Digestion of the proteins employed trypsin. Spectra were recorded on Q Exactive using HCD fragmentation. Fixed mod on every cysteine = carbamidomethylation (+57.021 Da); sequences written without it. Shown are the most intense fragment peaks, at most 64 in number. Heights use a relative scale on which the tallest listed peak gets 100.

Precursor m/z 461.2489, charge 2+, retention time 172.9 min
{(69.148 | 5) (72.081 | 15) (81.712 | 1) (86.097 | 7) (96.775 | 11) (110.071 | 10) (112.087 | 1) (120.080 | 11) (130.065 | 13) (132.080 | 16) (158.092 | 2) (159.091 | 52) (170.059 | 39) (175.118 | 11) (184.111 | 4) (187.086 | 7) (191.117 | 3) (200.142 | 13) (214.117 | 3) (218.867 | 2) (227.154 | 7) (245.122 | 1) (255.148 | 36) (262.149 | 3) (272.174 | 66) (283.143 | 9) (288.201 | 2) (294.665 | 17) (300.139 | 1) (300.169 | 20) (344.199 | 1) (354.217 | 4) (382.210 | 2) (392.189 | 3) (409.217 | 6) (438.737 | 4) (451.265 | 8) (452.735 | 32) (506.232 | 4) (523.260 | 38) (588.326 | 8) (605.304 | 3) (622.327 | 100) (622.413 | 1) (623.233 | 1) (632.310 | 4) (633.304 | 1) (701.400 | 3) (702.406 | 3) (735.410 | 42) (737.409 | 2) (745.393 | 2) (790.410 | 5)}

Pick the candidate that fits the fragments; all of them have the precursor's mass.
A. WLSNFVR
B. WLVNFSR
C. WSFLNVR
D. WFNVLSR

Pick B, WLVNFSR. Matched b and y ions stand at 4 for A, 7 for B, 2 for C and 3 for D.

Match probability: 0.99
Fragment matches: 72.081: immonium V; 86.097: immonium L/I; 112.087: immonium R-NH3; 120.080: immonium F; 158.092: y1-NH3; 159.091: immonium W; 175.118: y1; 214.117: internal-VN; 245.122: y2-NH3; 262.149: y2; 272.174: a2; 300.169: b2; 392.189: y3-NH3; 409.217: y3; 452.735: prec-NH3++; 506.232: y4-NH3; 523.260: y4; 605.304: y5-NH3; 622.327: y5; 735.410: y6